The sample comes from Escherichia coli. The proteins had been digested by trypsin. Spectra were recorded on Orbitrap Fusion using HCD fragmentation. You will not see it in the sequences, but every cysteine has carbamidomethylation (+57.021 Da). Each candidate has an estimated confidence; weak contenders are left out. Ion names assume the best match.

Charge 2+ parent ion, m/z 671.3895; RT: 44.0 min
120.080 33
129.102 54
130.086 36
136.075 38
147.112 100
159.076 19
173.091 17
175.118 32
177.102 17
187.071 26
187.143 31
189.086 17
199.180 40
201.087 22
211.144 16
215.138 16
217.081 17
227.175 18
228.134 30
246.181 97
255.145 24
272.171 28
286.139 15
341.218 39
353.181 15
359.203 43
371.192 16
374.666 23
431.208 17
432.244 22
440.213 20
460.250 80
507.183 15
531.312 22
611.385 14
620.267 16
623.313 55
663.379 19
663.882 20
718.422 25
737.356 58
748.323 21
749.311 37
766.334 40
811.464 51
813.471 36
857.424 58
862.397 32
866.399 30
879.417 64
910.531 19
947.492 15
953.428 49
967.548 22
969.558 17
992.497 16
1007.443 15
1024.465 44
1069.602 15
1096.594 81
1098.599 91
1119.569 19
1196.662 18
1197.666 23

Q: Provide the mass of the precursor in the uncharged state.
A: M = (m/z − 1.00728) × 2 = 1340.764 Da.

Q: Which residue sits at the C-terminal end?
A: Lysine, K.

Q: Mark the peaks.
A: 147.11 = y(1); 246.18 = y(2); 432.24 = y(4); 531.31 = y(5); 611.39 = b(5); 811.46 = b(7); 910.53 = b(8); 967.55 = b(9); 1096.59 = b(10); 129.10 = y(1)-H2O; 130.09 = y(1)-NH3; 286.14 = int(EVG)

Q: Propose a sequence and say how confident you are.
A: {"RLELVAEVGEVK": "99%"}

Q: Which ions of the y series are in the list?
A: y1, y2, y4 and y5.

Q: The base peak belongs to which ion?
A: m/z 147.112, ion y(1), the last residue (K), charge 1+.

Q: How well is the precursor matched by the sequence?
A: Using the theoretical m/z of 671.3905, one obtains an error of -1.4 ppm.

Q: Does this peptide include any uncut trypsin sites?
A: The sequence shows 1: after R1.